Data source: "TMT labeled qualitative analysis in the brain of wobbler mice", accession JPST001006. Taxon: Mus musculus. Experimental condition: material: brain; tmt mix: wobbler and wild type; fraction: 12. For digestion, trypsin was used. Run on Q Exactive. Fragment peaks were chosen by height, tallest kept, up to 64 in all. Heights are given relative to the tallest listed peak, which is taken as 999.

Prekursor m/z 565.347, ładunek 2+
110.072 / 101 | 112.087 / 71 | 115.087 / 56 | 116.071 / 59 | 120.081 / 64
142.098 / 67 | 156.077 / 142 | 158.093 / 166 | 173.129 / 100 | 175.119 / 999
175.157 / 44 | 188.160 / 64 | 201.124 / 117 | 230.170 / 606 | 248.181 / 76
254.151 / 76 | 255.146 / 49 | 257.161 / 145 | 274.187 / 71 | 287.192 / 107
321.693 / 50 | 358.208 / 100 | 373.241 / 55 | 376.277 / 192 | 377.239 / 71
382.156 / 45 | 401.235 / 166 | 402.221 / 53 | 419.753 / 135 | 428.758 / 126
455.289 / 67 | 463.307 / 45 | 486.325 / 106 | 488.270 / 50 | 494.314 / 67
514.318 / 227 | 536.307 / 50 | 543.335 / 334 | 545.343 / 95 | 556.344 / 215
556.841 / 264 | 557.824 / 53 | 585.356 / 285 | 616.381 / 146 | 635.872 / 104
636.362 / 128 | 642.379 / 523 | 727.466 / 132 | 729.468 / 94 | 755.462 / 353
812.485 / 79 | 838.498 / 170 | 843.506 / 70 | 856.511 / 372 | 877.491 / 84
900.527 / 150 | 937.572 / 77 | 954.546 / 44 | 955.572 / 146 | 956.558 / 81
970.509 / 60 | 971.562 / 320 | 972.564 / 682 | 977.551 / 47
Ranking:
#1 [TMT6plex]-GNLAGLTVR (confidence 99%)
Molecular formula: C46[13C]4H89N14[15N]O14 | Calculated mass: 1128.6818 Da | Explained intensity: 60% | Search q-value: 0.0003 | Order taken from the database: none
Marked peaks: 175.119 -> y1, 274.187 -> y2, 545.343 -> y5, 616.381 -> y6, 729.468 -> y7, 843.506 -> y8, 287.192 -> b1, 401.235 -> b2, 514.318 -> b3, 585.356 -> b4, 642.379 -> b5, 755.462 -> b6, 856.511 -> b7, 955.572 -> b8, 158.093 -> y1-NH3, 257.161 -> y2-NH3, 358.208 -> y3-NH3, 838.498 -> b7-H2O, 937.572 -> b8-H2O, 373.241 -> a2, 486.325 -> a3, 727.466 -> a6, 556.344 -> precursor-H2O++, 556.841 -> precursor-NH3++, 173.129 -> TV-CO internal, 201.124 -> TV internal, 112.087 -> R-NH3 immonium, 230.170 -> tag ion